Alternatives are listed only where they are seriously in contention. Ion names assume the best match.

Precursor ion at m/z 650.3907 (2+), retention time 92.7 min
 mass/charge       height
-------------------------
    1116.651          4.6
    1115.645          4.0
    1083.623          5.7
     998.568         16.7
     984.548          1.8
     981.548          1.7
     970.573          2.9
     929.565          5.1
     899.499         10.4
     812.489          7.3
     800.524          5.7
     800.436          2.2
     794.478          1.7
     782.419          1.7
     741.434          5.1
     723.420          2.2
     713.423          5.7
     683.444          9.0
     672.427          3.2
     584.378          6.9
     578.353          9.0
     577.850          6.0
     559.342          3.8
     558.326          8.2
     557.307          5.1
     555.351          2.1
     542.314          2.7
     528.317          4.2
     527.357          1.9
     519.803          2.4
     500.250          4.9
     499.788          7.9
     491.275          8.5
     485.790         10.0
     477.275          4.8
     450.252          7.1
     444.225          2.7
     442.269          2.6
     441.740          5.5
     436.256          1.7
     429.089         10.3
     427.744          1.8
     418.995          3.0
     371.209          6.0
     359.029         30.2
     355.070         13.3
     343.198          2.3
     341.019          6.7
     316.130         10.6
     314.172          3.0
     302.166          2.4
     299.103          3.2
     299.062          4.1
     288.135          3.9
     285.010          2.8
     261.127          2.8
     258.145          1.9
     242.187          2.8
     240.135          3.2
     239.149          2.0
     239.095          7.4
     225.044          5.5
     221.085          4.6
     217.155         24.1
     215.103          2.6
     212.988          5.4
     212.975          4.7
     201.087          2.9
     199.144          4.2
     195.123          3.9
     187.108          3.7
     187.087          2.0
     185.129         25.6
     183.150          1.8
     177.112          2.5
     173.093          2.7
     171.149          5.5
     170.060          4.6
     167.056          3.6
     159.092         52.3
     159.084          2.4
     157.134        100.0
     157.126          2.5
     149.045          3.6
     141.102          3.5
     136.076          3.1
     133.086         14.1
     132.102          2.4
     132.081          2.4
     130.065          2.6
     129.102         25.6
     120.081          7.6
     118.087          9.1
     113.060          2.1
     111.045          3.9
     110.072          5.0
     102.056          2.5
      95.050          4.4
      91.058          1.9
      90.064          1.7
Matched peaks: 118.09 y1 +V, 217.16 y2 +V, 559.34 y5 +KDV, 672.43 y6 +I, 800.52 y7 +K, 929.57 y8 +E, 1115.65 y9 +W, 558.33 y9²⁺, 185.13 b2 +AI, 371.21 b3 +W, 500.25 b4 +E, 741.43 b6 +KI, 984.55 b8 +KD, 1083.62 b9 +V, 542.31 b9²⁺, 199.14 y2-H2O, 723.42 b6-H2O, 157.13 a2, 314.17 internal DVV, 343.20 internal KDV, 442.27 internal KDVV, 444.23 internal WEK, 557.31 internal IWEK, 102.06 Imm-E, 159.09 Imm-W, 1116.65 y9+i
Proposed peptides:
1. AIWEKIKDVVV (prob. 99%)
PTMs: none
Calculated monoisotopic mass: 1298.7598 Da
Share of listed intensity explained: 43%
Bonds covered: 8 of 10
Protein match: Tubulin monoglutamylase TTLL4 (TTLL4, Q14679)
Residues the ladder does not order: A1-I2, K7-D8

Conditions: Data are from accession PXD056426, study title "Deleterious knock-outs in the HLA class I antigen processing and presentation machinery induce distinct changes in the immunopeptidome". Taxonomy: Homo sapiens. Recorded for this sample: strain: HAP1; material: cultured cells; extract: HLA class I immunopeptides (W6/32 immunoprecipitation). Protease digestion: not performed. Fragmentation was carried out by HCD, with Q Exactive HF as the instrument.